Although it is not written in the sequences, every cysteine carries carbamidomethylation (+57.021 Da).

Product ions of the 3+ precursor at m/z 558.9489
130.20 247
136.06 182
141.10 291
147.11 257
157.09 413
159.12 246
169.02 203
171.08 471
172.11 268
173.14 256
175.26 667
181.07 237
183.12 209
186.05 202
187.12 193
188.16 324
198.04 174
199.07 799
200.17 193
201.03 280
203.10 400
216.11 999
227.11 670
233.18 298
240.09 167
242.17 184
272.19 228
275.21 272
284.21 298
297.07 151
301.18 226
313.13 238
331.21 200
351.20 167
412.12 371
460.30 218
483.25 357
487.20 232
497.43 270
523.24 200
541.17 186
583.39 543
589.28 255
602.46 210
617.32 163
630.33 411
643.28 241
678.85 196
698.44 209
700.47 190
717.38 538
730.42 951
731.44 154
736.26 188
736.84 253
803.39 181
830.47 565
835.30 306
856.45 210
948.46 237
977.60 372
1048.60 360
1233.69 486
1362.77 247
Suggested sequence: TNPEGQAFLQENAKK (almost certain, 99%)
Modifications: none; Precursor error: -7.4 ppm; Matched intensity: 42%; Bond coverage: 11 of 14; Cleavage: one end was not made by the enzyme; Order not fixed by the main ion series: T1-N2, G5-Q6, N12-A13
Peak annotations: 130.20 [y1-NH3] | 147.11 [y1] | 157.09 [b3^2+] | 188.16 [a2] | 198.04 [b2-H2O] | 199.07 [b2-NH3] | 216.11 [b2] | 275.21 [y2] | 313.13 [b3] | 412.12 [y11^3+] | 460.30 [y4] | 589.28 [y5] | 617.32 [y11^2+] | 698.44 [b7] | 717.38 [y6] | 730.42 [y13^2+] | 830.47 [y7] | 977.60 [y8] | 1048.60 [y9] | 1233.69 [y11] | 1362.77 [y12]

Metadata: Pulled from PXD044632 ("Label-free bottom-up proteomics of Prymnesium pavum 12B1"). The sample was obtained from Prymnesium parvum. Experimental condition: strain: 12B1; material: lyophilized cell pellet; extract: tryptic peptides (urea/SDS lysate). The peptides come from proteins digested with trypsin. Tandem mass spectra were obtained on Orbitrap Fusion by means of HCD fragmentation. Low-resolution MS/MS; allow 0.5 m/z on fragment masses.